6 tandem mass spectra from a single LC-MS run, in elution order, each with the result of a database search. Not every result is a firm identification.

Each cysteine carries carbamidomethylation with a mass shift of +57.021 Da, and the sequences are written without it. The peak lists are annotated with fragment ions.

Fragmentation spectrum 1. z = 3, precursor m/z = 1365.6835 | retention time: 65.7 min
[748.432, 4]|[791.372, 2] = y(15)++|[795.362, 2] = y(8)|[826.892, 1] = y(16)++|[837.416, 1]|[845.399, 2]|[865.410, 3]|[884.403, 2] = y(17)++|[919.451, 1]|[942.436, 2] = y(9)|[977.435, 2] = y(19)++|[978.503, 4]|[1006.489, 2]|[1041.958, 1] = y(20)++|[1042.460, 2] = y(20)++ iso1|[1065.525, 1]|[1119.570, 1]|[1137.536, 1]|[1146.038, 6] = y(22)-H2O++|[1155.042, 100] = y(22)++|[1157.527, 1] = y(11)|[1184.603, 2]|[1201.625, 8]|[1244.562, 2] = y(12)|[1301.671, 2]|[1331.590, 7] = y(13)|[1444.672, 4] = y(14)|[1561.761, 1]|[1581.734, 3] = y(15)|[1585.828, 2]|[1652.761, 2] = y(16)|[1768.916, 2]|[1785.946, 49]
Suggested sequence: (ac)-VKTRLEQEIATYRRLLEGEDAHLSSSQFSSGSQSSR
Est. probability: 90%
Chemical formula: C172H280N54O62; Monoisotopic mass: 4094.0417 Da; Taxon: Homo sapiens; Residues whose order the peaks leave open: V1-R14, G18-E19, S26-Q27, S29-R36

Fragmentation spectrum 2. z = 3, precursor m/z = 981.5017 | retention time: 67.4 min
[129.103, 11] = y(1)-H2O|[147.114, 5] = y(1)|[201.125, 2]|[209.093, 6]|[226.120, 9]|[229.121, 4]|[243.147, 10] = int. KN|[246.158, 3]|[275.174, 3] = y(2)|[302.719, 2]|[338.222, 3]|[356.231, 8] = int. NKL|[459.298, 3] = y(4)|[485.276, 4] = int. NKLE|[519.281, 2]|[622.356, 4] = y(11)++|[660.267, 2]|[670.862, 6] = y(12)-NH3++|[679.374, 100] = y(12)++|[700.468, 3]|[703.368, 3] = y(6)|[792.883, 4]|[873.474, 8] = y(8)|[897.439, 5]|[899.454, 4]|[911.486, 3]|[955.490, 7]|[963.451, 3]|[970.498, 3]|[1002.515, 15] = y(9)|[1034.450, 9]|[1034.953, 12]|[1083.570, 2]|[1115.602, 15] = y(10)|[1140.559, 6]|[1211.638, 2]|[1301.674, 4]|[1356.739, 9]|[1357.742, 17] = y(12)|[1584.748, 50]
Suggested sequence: (ac)-DAEQRGEMALKDAKNKLEGLEDALQK
Est. probability: 90%
Chemical formula: C123H208N36O45S; Monoisotopic mass: 2941.4815 Da; Residues whose order the peaks leave open: D1-K14, G19-L20, E21-D22, A23-L24

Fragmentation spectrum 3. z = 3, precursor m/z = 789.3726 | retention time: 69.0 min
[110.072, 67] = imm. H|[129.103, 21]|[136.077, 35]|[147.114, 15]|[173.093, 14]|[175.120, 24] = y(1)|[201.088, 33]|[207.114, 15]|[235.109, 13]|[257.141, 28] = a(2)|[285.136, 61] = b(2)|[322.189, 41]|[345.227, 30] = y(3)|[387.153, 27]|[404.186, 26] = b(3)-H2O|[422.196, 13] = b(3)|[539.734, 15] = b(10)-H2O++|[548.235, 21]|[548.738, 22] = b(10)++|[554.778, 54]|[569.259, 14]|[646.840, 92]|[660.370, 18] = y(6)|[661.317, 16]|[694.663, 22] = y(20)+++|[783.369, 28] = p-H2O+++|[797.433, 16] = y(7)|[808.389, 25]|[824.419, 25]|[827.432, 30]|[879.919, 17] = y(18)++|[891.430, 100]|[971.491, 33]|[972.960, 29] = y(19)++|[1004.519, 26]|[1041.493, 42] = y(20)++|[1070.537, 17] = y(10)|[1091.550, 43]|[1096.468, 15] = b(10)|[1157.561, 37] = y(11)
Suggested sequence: HFHWGGASSEISGSEHTVDGIR
Est. probability: 90%
Chemical formula: C102H148N32O34; Monoisotopic mass: 2365.0836 Da; Taxon: Homo sapiens; Residues whose order the peaks leave open: H1-F2, G5-E10, G13-E15, T17-D19, G20-I21

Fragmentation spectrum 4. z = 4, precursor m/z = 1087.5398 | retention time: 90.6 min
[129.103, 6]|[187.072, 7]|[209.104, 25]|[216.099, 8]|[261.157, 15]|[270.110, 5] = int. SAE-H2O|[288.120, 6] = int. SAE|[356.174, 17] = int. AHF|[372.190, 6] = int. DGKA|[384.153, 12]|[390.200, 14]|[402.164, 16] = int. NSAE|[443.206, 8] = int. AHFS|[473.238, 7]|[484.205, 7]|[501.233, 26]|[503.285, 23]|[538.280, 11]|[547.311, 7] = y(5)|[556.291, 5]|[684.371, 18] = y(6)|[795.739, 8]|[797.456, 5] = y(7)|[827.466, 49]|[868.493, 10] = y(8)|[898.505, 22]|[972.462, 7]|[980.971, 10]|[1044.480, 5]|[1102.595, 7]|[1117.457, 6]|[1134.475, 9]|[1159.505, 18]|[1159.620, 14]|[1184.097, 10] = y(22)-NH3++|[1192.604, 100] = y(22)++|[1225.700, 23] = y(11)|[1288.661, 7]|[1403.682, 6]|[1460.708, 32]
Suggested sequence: KINGNCTGIKIYVSDDGKAHFSISNSAEDPFIAIHAESKL
Est. probability: 60%
Alternatives: something unlisted (prob. 40%)

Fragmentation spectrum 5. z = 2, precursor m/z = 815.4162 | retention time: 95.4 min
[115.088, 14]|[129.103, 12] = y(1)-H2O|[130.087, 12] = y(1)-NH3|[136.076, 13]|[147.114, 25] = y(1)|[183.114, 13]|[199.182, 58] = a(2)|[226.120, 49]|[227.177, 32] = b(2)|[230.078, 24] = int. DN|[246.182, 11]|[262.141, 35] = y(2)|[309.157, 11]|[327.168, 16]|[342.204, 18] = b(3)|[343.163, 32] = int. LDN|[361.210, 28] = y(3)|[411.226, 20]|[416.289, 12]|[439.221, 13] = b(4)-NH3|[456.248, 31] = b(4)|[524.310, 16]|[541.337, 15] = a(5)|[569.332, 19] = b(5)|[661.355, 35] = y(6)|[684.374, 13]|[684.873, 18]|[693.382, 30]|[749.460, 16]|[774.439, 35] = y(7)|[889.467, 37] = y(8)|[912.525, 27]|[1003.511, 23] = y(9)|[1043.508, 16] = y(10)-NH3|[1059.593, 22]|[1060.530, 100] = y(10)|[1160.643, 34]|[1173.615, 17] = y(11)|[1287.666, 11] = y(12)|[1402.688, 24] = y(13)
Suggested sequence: LLDNLGNDLSNVVDK with an M+1 precursor
Est. probability: 90%
Chemical formula: C69H117N19O26; Monoisotopic mass: 1627.8417 Da; Taxon: Homo sapiens; Residues whose order the peaks leave open: S10-V12

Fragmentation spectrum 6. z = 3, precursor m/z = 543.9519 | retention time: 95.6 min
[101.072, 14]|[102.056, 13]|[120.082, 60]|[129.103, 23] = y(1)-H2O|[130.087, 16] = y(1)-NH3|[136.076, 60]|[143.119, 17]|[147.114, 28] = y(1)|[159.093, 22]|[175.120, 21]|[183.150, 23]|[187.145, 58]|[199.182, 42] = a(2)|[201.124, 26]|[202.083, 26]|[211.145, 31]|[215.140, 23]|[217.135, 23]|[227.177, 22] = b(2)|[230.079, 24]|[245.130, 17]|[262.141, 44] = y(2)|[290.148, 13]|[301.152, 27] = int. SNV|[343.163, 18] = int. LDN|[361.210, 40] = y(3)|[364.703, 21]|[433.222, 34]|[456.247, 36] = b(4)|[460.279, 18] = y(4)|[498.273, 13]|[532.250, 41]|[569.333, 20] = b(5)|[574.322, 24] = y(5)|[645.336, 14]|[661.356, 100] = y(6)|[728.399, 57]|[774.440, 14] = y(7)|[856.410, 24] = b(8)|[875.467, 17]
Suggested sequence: LLDNLGN(deam)DLSNVVDK
Est. probability: 98%
Chemical formula: C69H116N18O27; Monoisotopic mass: 1628.8257 Da; Taxon: Homo sapiens; Residues whose order the peaks leave open: D3-N4, G6-D8

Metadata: The sample is from Homo sapiens. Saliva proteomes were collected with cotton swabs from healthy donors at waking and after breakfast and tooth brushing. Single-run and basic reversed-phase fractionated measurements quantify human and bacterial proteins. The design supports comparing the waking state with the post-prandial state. The sample: material: saliva; clinical group: healthy. Acquired with HCD fragmentation.